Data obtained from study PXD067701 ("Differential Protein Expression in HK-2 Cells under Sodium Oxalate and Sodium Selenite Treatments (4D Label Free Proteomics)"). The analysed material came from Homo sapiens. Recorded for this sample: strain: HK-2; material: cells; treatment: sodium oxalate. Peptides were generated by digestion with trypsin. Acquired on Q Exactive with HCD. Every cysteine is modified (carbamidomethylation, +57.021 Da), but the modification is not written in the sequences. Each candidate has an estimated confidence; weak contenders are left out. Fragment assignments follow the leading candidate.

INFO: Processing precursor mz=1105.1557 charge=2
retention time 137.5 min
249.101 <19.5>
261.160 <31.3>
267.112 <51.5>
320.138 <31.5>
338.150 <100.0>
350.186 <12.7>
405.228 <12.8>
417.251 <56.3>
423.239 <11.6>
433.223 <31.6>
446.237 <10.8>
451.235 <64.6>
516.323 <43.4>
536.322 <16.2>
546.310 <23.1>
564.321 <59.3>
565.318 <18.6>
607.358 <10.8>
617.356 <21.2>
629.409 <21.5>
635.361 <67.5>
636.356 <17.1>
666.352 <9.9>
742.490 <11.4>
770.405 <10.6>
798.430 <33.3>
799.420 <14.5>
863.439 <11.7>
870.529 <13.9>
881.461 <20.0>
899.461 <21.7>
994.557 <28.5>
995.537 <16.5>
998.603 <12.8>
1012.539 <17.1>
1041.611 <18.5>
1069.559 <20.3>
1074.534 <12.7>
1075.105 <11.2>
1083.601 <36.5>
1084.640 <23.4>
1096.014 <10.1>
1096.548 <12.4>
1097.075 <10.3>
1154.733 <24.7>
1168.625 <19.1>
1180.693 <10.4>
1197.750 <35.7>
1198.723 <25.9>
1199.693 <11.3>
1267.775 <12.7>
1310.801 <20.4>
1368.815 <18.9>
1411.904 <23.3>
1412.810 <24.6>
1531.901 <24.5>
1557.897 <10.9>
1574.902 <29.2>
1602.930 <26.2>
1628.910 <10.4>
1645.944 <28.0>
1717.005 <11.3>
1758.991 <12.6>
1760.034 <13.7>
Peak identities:
- y(2)+ +NK, 261.16
- y(4)+ +GV, 417.25
- y(5)+ +V, 516.32
- y(6)+ +I, 629.41
- y(7)+ +L, 742.49
- y(8)+ +Q, 870.53
- y(11)+ +GVK[Carbamyl], 1197.75
- y(12)+ +L, 1310.80
- y(13)+ +T, 1411.90
- y(14)+ +Y, 1574.90
- y(15)+ +A, 1645.94
- b(2)+ +EH, 267.11
- b(3)+ +A, 338.15
- b(4)+ +L, 451.24
- b(5)+ +L, 564.32
- b(6)+ +A, 635.36
- b(7)+ +Y, 798.43
- b(8)+ +T, 899.46
- b(9)+ +L, 1012.54
- b(10)+ +G, 1069.56
- b(11)+ +V, 1168.63
- y(11)-NH3+, 1180.69
- y(14)-NH3+, 1557.90
- y(15)-NH3+, 1628.91
- b(2)-H2O+, 249.10
- b(3)-H2O+, 320.14
- b(4)-H2O+, 433.22
- b(5)-H2O+, 546.31
- b(6)-H2O+, 617.36
- b(8)-H2O+, 881.46
- b(9)-H2O+, 994.56
- a(4)+, 423.24
- a(5)+, 536.32
Peptide: EHALLAYTLGVK[Carbamyl]QLIVGVNK 90%
Modifications: carbamylation on K12; Elemental formula: C101H169N27O28; Monoisotopic mass: 2208.2630 Da; Precursor error: +15.3 ppm; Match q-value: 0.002; Order not fixed by the main ion series: E1-H2, G17-V18, N19-K20